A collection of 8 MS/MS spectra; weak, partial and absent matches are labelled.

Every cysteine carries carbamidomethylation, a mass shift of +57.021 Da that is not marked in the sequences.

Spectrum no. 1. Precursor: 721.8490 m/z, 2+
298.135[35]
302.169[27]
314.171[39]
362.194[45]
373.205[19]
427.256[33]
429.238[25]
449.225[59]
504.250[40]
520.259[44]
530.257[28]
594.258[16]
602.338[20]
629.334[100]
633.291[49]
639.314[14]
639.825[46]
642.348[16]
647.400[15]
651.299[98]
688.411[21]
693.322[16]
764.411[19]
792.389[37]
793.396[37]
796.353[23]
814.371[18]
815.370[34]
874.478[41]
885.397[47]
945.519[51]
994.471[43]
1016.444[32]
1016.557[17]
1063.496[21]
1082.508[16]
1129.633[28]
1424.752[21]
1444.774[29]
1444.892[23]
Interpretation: VVDLMAYMASK[+86.0368]E
Certainty: 0.90
PTMs: hydroxyisobutyrylation on K11
Chemical formula: C63H103N13O21S2
Peaks accounted for: int. SK[+86.0368] at 302.169, b3 at 314.171, y2 at 362.194, int. ASK[+86.0368] at 373.205, b4 at 427.256, y3 at 449.225, int. MASK[+86.0368] at 504.250, y4 at 520.259, b6 at 629.334, y5-H2O at 633.291, b11-H2O++ at 639.314, y5 at 651.299, b7 at 792.389, b7 isotope at 793.396, y6-H2O at 796.353, y6 at 814.371, y7 at 885.397, b9 at 994.471, y8 at 1016.444, b10-H2O at 1063.496

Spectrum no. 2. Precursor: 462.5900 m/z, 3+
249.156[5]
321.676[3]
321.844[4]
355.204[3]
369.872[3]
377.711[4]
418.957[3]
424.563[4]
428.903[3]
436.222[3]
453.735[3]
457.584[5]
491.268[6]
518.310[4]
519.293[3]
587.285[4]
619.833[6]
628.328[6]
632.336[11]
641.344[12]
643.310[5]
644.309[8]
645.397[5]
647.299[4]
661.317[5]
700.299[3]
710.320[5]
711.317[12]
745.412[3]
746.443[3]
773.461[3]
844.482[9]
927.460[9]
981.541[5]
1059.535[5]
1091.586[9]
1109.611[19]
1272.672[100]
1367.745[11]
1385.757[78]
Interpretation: IYQHVINK[+86.0368]ER
Certainty: 0.85
PTMs: hydroxyisobutyrylation on K8
Chemical formula: C62H100N18O18
Peaks accounted for: a2 at 249.156, b6++ at 377.711, y7++ at 491.268, y9-NH3++ at 628.328, y4 at 632.336, b5 at 641.344, y5 at 745.412, y6 at 844.482, y7 at 981.541, y8-H2O at 1091.586, y8 at 1109.611, y9 at 1272.672

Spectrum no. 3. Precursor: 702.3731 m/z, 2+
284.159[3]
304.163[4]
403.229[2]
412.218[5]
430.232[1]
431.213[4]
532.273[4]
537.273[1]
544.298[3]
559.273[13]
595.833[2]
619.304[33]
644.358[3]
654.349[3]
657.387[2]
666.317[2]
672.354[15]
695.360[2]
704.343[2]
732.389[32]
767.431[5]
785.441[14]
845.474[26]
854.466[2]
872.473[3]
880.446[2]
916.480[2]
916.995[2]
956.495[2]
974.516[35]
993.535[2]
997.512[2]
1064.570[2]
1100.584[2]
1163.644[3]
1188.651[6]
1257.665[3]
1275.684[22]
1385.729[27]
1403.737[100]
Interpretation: GASK[+86.0368]EILSEVER
Certainty: 0.90
PTMs: hydroxyisobutyrylation on K4
Chemical formula: C59H102N16O23
Peaks accounted for: y2 at 304.163, y3 at 403.229, b4-H2O at 412.218, b4 at 430.232, int. SK[+86.0368]E at 431.213, y4 at 532.273, int. SK[+86.0368]EI at 544.298, b5 at 559.273, y5 at 619.304, a6 at 644.358, b6-H2O at 654.349, b6 at 672.354, y6 at 732.389, b7-H2O at 767.431, b7 at 785.441, y7 at 845.474, b8-H2O at 854.466, b8 at 872.473, y8 at 974.516, b10 at 1100.584, y9 at 1188.651, y10-H2O at 1257.665, y10 at 1275.684, p at 1403.737

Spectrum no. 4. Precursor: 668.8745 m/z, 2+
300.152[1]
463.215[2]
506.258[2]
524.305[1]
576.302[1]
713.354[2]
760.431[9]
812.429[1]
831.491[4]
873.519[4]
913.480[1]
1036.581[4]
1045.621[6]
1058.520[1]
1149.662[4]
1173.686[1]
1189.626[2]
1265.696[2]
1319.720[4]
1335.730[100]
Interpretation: ADLYIHVTYIK as its M+1 isotope
Certainty: 0.90
PTMs: none
Chemical formula: C64H98N14O17
Peaks accounted for: b3 at 300.152, b4 at 463.215, y4 at 524.305, b5 at 576.302, b6 at 713.354, y6 at 760.431, b7 at 812.429, y7 at 873.519, b8 at 913.480, y8 at 1036.581, b9-H2O at 1058.520, y9 at 1149.662, b10 at 1189.626, p at 1335.730

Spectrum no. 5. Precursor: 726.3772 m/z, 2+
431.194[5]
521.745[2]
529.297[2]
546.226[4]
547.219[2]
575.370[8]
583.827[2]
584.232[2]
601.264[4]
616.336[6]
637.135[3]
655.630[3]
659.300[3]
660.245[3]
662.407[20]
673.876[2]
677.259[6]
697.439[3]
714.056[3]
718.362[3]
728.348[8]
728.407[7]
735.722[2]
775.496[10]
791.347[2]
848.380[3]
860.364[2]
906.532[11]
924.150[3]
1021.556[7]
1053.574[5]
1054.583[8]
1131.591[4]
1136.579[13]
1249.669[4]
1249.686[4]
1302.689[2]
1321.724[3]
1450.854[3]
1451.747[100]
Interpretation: MALDDMISTLK[+86.0368]K
Certainty: 0.85
Could also be: MALDDMISTLKK[+86.0368] (0.05)
The site of the modification is ambiguous.
PTMs: hydroxyisobutyrylation on K11
Chemical formula: C62H110N14O21S2
Peaks accounted for (first sequence): b4 at 431.194, b5 at 546.226, y4 at 575.370, y10-H2O++ at 616.336, y5 at 662.407, b6 at 677.259, y6 at 775.496, y7 at 906.532, y8 at 1021.556, y9 at 1136.579, y10 at 1249.669, y11-H2O at 1302.689, p at 1451.747

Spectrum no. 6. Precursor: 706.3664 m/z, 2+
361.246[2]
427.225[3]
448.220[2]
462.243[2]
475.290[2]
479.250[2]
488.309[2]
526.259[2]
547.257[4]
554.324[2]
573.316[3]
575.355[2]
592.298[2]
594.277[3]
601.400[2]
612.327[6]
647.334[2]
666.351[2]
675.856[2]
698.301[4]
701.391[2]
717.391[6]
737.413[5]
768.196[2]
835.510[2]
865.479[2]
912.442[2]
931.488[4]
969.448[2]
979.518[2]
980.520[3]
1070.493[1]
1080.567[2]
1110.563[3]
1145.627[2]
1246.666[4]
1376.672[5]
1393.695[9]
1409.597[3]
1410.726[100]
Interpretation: TSLMNQYVNK[+86.0368]K
Certainty: 0.20
Could also be: TSLMNQYVNKK[+86.0368] (0.15)
The site of the modification is ambiguous.
Peaks accounted for (first sequence): y2 at 361.246, y3 at 475.290, b5 at 547.257, y9++ at 612.327, y10-NH3++ at 647.334, y5 at 737.413, y6 at 865.479, y7 at 979.518, y7 isotope at 980.520, y8 at 1110.563

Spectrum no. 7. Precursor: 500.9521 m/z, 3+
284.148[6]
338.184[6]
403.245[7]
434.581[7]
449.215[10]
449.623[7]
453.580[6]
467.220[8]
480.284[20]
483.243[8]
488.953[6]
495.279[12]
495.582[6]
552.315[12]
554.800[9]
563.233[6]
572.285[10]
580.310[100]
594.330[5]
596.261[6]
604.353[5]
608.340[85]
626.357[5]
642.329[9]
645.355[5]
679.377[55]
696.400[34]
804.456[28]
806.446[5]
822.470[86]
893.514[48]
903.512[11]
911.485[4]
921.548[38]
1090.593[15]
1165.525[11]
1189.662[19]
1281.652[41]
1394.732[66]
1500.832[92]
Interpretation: IHSEIVK[+86.0368]QSVFK
Certainty: 0.90
PTMs: hydroxyisobutyrylation on K7
Chemical formula: C69H113N17O20
Peaks accounted for: b3 at 338.184, b4-H2O at 449.215, b4 at 467.220, y4 at 480.284, p-NH3+++ at 495.279, a5 at 552.315, b9++ at 554.800, b5 at 580.310, y5 at 608.340, b6 at 679.377, y6-H2O at 804.456, y6 at 822.470, b7 at 893.514, y7-H2O at 903.512, y7 at 921.548, b9-H2O at 1090.593, b10-H2O at 1189.662

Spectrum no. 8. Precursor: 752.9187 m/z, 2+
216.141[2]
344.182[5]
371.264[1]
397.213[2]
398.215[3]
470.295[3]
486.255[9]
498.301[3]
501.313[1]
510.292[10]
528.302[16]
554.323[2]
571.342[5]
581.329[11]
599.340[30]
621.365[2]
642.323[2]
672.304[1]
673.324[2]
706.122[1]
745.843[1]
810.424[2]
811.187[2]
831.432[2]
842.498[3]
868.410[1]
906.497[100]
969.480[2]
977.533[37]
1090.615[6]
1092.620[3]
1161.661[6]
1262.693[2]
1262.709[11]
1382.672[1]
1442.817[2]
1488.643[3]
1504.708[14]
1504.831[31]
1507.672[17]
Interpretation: EITALAPSTM[+15.9949]K[+86.0368]IK
Certainty: 0.65
Could also be: EITALAPSTM[+15.9949]KIK[+86.0368] (0.25)
The site of the modification is ambiguous.
Peaks accounted for (first sequence): b3 at 344.182, b5-H2O at 510.292, b5 at 528.302, a6 at 571.342, y10++ at 581.329, b6 at 599.340, y4 at 621.365, y7-CH4SO at 842.498, y7 at 906.497, y8 at 977.533, y9 at 1090.615, y10 at 1161.661, y11 at 1262.709, p at 1504.831

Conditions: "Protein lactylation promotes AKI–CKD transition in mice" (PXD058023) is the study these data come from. The sample is from Mus musculus. Protease for the digest: trypsin. These spectra were measured on timsTOF Pro. These are deconvoluted peaks, so an ion of higher charge, the precursor included, can appear at its 1+ m/z.